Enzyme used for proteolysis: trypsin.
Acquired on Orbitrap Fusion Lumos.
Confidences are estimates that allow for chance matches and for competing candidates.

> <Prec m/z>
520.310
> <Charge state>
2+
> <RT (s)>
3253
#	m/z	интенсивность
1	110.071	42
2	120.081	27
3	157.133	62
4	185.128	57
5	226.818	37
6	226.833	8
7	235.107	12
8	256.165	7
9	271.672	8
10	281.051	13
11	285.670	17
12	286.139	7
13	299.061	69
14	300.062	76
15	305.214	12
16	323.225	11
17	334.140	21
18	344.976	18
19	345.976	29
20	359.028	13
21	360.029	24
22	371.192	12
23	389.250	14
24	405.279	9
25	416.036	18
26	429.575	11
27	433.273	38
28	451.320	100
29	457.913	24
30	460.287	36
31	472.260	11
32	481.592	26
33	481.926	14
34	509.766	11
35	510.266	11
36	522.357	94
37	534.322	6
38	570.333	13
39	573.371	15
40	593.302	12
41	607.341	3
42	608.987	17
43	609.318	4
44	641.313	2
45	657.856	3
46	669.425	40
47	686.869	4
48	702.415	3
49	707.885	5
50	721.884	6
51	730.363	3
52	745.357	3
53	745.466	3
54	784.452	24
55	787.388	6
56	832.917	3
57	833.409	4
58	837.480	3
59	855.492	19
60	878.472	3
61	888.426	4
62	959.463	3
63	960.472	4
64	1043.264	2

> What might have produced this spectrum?
1. ALADFAK[TMTpro]	0.98

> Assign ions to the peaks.
| m/z | ion |
|---|---|
| 451.320 | y1 |
| 522.357 | y2 |
| 669.425 | y3 |
| 784.452 | y4 |
| 855.492 | y5 |
| 185.128 | b2 |
| 256.165 | b3 |
| 371.192 | b4 |
| 837.480 | y5-H2O |
| 157.133 | a2 |
| 334.140 | internal ADF |
| 120.081 | immonium F |
| 305.214 | intact tag |

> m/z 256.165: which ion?
m/z 256.165 is identified as b3, representing the first 3 residues (ALA), charge 1+.

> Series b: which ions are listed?
b2, b3 and b4.

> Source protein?
Large ribosomal subunit protein uL10 (rplJ, Q6MJ05), residues 102 to 108.

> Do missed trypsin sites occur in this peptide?
No missed cleavages.